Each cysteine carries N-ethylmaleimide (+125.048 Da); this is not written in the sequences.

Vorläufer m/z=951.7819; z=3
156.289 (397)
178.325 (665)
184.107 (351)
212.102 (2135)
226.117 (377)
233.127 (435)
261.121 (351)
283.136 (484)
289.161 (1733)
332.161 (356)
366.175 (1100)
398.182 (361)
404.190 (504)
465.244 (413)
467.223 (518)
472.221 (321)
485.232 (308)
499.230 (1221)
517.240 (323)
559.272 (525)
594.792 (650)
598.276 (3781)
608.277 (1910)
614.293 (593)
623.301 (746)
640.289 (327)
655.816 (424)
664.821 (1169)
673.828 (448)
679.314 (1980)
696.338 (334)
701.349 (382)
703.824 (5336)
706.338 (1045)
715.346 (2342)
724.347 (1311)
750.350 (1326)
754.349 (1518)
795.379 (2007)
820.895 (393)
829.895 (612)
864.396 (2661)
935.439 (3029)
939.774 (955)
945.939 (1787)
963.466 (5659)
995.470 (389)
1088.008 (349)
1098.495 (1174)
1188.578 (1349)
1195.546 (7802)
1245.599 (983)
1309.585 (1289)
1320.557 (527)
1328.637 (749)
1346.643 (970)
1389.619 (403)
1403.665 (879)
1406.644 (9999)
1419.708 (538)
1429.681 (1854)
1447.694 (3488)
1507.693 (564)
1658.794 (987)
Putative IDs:
1) TPYHPGAAPAPGAGTTPNPYANAAGFDGGR (near certain)
Chemical formula: C126H181N37O40
Theoretical neutral mass: 2852.3267 Da
Precursor error: -1.0 ppm
Explained intensity: 92%
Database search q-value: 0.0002
Ions assigned:
184.107  int PN-CO
212.102  int PN
226.117  int PGA
233.127  int PY-CO
261.121  int PY
289.161  y3+
332.161  int PYA
398.182  int PYH
404.190  y4+
465.244  int PGAAPA
472.221  int PNPY
485.232  int PGAGTT
499.230  b4+
517.240  int PYANA
559.272  b12++
594.792  b13++
598.276  y12++
608.277  y6+
614.293  b14-H2O++
623.301  b14++
664.821  b15-H2O++
673.828  b15++
679.314  y7+
703.824  y14++
706.338  b7-H2O+
715.346  b16-H2O++
724.347  b7+
750.350  y8+
754.349  y15++
795.379  b8+
820.895  b18-H2O++
829.895  b18++
864.396  y9+
935.439  y10+
945.939  y20++
963.466  b10+
995.470  b21++
1088.008  b23++
1098.495  y11+
1188.578  b13+
1195.546  y12+
1245.599  b14+
1309.585  y13+
1328.637  b15-H2O+
1346.643  b15+
1389.619  y14-NH3+
1406.644  y14+
1419.708  a16+
1429.681  b16-H2O+
1447.694  b16+
1507.693  y15+
1658.794  b18+

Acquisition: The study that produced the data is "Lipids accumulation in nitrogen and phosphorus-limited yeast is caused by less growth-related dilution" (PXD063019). The study's record names Yarrowia lipolytica and Rhodotorula toruloides. Proteolytic enzyme: trypsin. Note that fragmentation was by HCD.